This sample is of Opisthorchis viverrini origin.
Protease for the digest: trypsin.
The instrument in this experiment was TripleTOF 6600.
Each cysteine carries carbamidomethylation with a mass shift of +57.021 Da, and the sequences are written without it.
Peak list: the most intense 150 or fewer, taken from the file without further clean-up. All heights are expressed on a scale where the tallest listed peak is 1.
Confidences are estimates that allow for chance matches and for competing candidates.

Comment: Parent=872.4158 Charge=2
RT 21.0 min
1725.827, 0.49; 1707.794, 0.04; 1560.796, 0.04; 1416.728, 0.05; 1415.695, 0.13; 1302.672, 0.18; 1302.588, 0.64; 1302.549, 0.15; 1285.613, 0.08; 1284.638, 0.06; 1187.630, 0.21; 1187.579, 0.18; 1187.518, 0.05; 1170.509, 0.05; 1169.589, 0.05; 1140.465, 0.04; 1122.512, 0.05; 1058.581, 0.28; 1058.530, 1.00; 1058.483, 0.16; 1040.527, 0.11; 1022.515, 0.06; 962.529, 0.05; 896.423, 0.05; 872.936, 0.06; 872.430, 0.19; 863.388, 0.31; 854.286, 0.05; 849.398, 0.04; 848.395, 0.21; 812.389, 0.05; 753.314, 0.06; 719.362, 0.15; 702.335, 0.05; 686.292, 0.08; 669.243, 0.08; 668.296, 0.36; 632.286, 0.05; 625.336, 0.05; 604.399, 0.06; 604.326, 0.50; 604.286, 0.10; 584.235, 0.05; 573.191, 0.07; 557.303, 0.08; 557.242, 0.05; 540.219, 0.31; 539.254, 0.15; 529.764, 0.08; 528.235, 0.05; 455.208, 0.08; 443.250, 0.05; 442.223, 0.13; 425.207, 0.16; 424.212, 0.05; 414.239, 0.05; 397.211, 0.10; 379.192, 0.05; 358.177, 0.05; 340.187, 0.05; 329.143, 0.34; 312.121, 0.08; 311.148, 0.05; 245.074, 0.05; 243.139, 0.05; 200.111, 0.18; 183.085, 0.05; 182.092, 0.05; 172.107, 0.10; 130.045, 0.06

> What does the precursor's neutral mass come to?
1742.817 Da. Working: subtract the proton mass 1.00728 from the m/z, then multiply by 2.

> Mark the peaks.
a2 = 172.107 | b2-H2O = 182.092 | b2 = 200.111 | int(DE) = 245.074 | b3-NH3 = 312.121 | b3 = 329.143 | int(EPL) = 340.187 | a4 = 414.239 | b4-H2O = 424.212 | b4-NH3 = 425.207 | b4 = 442.223 | int(IDEP) = 455.208 | y10 2+ = 529.764 | b5-H2O = 539.254 | b5-NH3 = 540.219 | b5 = 557.242 | y6 = 604.326 | b6-H2O = 668.296 | b6-NH3 = 669.243 | b6 = 686.292 | y7-NH3 = 702.335 | y7 = 719.362 | y8 = 848.395 | y8 iso1 = 849.398 | prec-H2O 2+ = 863.388 | b8 = 896.423 | y10-H2O = 1040.527 | y10 = 1058.530 | b10-H2O = 1122.512 | b10 = 1140.465 | y11-H2O = 1169.589 | y11-NH3 = 1170.509 | y11 = 1187.579 | y12-H2O = 1284.638 | y12-NH3 = 1285.613 | y12 = 1302.588 | y13 = 1415.695

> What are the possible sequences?
QAEIDEPLEDPTTGTK (confident)